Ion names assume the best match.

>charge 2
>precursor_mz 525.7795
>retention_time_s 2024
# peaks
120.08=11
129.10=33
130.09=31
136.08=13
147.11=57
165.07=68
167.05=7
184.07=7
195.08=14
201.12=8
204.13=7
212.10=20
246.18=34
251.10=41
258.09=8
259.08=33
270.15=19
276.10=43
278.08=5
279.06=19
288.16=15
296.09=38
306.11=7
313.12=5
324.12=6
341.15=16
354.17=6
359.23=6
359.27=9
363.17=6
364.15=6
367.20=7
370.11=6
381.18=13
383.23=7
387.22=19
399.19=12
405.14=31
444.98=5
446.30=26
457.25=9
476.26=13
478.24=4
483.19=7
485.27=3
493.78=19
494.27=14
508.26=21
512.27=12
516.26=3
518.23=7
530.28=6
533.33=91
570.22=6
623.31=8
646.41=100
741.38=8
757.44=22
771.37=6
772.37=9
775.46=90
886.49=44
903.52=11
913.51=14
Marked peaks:
  129.10 y1-H2O
  130.09 y1-NH3
  147.11 y1
  201.12 int(IS)
  212.10 b2-CH4SO
  246.18 y2
  258.09 b2-H2O
  259.08 b2-NH3
  270.15 int(ISS-H2O)
  276.10 b2
  288.16 int(ISS)
  341.15 b3-CH4SO
  359.27 y3
  387.22 int(SSLV)
  405.14 b3
  446.30 y4
  493.78 precursor-CH4SO 2+
  518.23 b4
  533.33 y5
  646.41 y6
  741.38 b7-CH4SO
  757.44 y7-H2O
  775.46 y7
  886.49 y8-NH3
  903.52 y8
Rank 1: M(+15.99)QEISSLVK (confident)
Elemental formula: C44H79N11O16S
Precursor mass error: +1.7 ppm
Backbone bonds with an ion: 8 of 8
Organism: Homo sapiens
Order taken from the database: none

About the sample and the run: Origin (species): Homo sapiens. Enzyme used for proteolysis: trypsin. The method of fragmentation was HCD.